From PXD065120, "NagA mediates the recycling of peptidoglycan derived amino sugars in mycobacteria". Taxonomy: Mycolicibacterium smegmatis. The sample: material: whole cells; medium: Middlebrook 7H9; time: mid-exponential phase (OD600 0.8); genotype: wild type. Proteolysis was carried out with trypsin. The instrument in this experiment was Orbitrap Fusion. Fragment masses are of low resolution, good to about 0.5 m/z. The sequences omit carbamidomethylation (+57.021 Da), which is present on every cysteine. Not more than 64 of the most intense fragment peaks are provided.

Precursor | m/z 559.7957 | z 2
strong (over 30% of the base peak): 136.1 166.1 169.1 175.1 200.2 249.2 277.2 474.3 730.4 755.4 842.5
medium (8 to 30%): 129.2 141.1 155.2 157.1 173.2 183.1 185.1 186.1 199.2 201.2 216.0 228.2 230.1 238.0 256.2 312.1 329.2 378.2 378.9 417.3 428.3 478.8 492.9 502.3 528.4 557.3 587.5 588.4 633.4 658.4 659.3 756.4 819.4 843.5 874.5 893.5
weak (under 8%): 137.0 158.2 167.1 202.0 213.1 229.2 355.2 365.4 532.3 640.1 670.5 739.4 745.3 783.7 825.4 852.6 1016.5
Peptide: YLSPAIPSDR
Certainty: 99%
Elemental formula: C50H79N13O16 | Explained intensity: 35% | Bond coverage: 6 of 9 | Order not fixed by the main ion series: Y1-L2, P7-D9
Annotation: 175.1 (y1), 474.3 (y4), 587.5 (y5), 658.4 (y6), 755.4 (y7), 378.2 (y7^2), 842.5 (y8), 277.2 (b2), 532.3 (b5), 157.1 (y1-H2O), 825.4 (y8-NH3), 249.2 (a2), 659.3 (y6 M+1), 756.4 (y7 M+1), 843.5 (y8 M+1)